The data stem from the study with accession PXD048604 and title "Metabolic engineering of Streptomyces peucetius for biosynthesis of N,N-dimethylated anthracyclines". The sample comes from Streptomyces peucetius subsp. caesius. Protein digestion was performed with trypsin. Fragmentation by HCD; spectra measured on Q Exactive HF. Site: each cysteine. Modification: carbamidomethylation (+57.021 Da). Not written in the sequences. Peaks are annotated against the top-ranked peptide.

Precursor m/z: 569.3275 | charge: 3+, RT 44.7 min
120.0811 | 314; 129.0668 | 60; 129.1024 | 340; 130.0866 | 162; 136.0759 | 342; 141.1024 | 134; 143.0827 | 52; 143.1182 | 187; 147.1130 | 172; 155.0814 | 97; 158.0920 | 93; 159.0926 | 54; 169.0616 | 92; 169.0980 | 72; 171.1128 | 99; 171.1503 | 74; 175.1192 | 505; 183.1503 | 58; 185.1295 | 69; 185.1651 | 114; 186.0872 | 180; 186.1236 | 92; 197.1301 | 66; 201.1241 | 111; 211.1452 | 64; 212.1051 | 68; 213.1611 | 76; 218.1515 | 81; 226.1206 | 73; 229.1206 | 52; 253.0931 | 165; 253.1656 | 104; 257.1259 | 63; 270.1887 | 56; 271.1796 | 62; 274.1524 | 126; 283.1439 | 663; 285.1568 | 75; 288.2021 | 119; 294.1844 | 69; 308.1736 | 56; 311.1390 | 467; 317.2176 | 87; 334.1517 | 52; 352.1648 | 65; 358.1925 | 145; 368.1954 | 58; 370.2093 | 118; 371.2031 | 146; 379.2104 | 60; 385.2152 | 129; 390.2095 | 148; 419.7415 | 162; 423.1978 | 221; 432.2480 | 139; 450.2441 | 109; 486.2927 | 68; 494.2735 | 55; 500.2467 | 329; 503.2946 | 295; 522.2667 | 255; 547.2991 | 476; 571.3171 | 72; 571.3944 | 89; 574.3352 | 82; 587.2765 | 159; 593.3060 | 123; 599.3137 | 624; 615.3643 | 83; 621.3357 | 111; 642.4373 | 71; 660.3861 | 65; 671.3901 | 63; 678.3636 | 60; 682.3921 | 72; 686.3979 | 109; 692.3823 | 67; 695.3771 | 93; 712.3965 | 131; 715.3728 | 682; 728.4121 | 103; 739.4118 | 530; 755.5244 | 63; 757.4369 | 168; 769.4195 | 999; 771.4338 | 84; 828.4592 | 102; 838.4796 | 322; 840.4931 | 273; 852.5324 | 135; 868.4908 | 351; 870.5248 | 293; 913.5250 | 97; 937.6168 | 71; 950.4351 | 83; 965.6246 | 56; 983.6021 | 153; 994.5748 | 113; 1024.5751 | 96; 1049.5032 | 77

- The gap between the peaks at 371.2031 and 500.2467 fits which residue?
  Observed 129.0436, residue mass 129.0426, matched to glutamate (E).

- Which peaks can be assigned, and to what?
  [(120.08, "b2-NH3++"), (129.10, "y1-H2O+"), (130.09, "y1-NH3+"), (147.11, "y1+"), (201.12, "y2-NH3+"), (218.15, "y2+"), (285.16, "y5++"), (308.17, "GLH internal"), (317.22, "y3+"), (352.16, "HDV internal"), (370.21, "y7++"), (371.20, "b3+"), (385.22, "b7++"), (419.74, "y8++"), (423.20, "GLHD internal"), (432.25, "y4+"), (500.25, "b4+"), (571.32, "a5+"), (599.31, "b5+"), (682.39, "y6+"), (695.38, "b13++"), (712.40, "b6+"), (739.41, "y7+"), (769.42, "b7+"), (771.43, "b15-H2O++"), (838.48, "y8+"), (840.49, "a8+"), (868.49, "b8+"), (994.57, "y10+"), (1024.58, "b10+")]

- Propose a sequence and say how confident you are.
  RVDEVLGVVGLHDVAK [confident]

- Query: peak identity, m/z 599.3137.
  m/z 599.3137 is assigned as b5+, that is, the first 5 residues (RVDEV), charge 1+.

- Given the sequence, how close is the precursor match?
  The theoretical value, m/z 569.3247, yields a relative error of +4.9 ppm.